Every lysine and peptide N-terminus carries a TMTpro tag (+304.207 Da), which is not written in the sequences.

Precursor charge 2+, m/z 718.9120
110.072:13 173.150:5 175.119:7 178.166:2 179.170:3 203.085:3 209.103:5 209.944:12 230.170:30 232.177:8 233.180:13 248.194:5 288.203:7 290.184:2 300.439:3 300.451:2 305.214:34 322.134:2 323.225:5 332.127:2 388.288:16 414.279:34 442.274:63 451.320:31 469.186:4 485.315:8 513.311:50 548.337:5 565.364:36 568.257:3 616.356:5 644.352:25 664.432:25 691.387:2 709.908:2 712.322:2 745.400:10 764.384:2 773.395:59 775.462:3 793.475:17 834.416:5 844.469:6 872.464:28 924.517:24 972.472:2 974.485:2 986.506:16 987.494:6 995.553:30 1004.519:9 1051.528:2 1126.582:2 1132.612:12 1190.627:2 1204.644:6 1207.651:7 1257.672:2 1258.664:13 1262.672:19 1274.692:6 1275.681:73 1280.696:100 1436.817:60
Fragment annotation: {"imm(H)": 110.07, "AM internal": 203.09, "cleaved tag": 305.21, "AME internal": 332.13, "a1": 414.28, "b1": 442.27, "y1": 451.32, "a2": 485.32, "b2": 513.31, "y2-NH3": 548.34, "y2": 565.36, "a3": 616.36, "b3": 644.35, "y3": 664.43, "precursor-H2O++": 709.91, "a4": 745.40, "b4": 773.40, "y4-H2O": 775.46, "y4": 793.48, "a5": 844.47, "b5": 872.46, "y5": 924.52, "b6": 986.51, "y6": 995.55, "precursor": 1436.82}
Peptide call: HAMEVNK
Estimated confidence: 0.99
Other possibilities: nothing close
Elemental formula: C50[13C]14H107N13[15N]4O17S | Calculated mass: 1435.8103 Da | Share of listed intensity explained: 59% | Bonds covered: 6 of 6 | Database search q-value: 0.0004 | Source protein: Nebulette (NEBL, O76041) | Taxon: Homo sapiens | Neutral mass: 1435.809 Da | Stretches of unproven order: none

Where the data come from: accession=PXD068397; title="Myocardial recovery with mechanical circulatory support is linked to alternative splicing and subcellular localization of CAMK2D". The sample was obtained from Homo sapiens. The study seeks molecular signatures of myocardial recovery (reverse remodeling) after left ventricular assist device support in heart failure. Paired pre- and post-LVAD myocardial samples from responders and non-responders, plus non-failing control hearts, were profiled by RNA-seq and TMT proteomics and phosphoproteomics, with follow-up in rodent cardiomyocytes and engineered heart tissues. Enzyme: trypsin. The instrument used was Q Exactive HF-X. Processing: isotope clusters collapsed and converted to charge 1; other peaks left as measured.